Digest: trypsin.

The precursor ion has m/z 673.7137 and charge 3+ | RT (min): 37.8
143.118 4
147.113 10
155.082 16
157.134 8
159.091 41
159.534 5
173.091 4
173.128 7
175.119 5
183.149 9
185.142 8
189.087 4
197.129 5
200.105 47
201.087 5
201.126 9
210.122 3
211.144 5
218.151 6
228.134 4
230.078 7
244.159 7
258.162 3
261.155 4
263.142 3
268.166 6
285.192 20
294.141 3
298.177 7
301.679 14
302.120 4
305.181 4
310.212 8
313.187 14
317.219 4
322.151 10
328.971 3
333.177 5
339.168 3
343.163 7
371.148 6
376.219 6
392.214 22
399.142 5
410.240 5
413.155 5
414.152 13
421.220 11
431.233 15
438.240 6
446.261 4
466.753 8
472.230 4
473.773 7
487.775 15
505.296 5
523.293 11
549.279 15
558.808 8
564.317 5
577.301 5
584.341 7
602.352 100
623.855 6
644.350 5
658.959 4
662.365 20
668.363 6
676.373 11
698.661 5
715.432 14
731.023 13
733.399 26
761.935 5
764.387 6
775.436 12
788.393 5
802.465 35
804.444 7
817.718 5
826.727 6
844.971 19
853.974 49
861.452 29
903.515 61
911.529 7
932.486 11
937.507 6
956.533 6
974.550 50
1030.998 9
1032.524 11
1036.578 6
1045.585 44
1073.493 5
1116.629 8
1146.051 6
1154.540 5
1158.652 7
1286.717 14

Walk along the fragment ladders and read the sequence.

Precursor m/z = 673.7137, charge = 3+, neutral mass = 2018.119 Da.

The y series is read from the C-terminus and starts from water plus a proton (19.018):
y1 147.113: +128.095 = K
y3 305.181: +158.068 = a gap (could be A + S, or G + T, in either order)
y4 392.214: +87.033 = S
y5 505.296: +113.082 = L/I
y6 602.352: +97.056 = P
y7 715.432: +113.080 = L/I
y8 802.465: +87.033 = S
y9 903.515: +101.050 = T
y(n) 1286.717: +383.202 = a stretch of undetermined residues
From the last y ion to the whole peptide (MH+): 732.41 = a stretch of undetermined residues

Take a proton (1.007) as the start and read the b series from the N-terminus:
b(n) 200.105: +199.098 = a gap (could be A + Q, in either order)
b(n) 313.187: +113.082 = L/I
b(n) 410.240: +97.053 = P
b(n) 733.399: +323.159 = a stretch of undetermined residues
b(n) 861.452: +128.053 = Q
b(n) 974.550: +113.098 = L/I
b(n) 1045.585: +71.035 = A

From b 1045.585, y 903.515 and the neutral mass: 71.03 = A

What the steps support is {199.098}LP{323.159}QLAATSLPLS{158.068}K; they leave the rest open. I and L are not distinguished.

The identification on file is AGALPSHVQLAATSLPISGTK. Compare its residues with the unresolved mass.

199.098 Da is AGA, whose residues add up to 199.096.
323.159 Da is SHV, whose residues add up to 323.159.
158.068 Da is GT, whose residues add up to 158.069.
The peptide's calculated mass is 2018.116 Da.

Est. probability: 0.99
Annotated peaks: 147.113: y1+ +K; 305.181: y3+ +GT; 392.214: y4+ +S; 505.296: y5+ +I; 602.352: y6+ +P; 301.679: y6++; 715.432: y7+ +L; 802.465: y8+ +S; 903.515: y9+ +T; 1286.717: y13+; 761.935: y15++ +HV; 853.974: y17++ +PS; 200.105: b3+ +AGA; 313.187: b4+ +L; 410.240: b5+ +P; 733.399: b8+ +SHV; 861.452: b9+ +Q; 431.233: b9++; 974.550: b10+ +L; 487.775: b10++; 1045.585: b11+ +A; 523.293: b11++; 558.808: b12++ +A; 584.341: y6-H2O+; 844.971: y17-H2O++; 956.533: b10-H2O+; 285.192: a4+; 155.082: internal-AT-H2O; 173.091: internal-AT; 183.149: internal-LP-CO; 189.087: internal-TS; 211.144: internal-LP; 228.134: internal-VQ; 298.177: internal-LPS; 322.151: internal-PSH; 421.220: internal-PSHV; 549.279: internal-PSHVQ; 662.365: internal-PSHVQL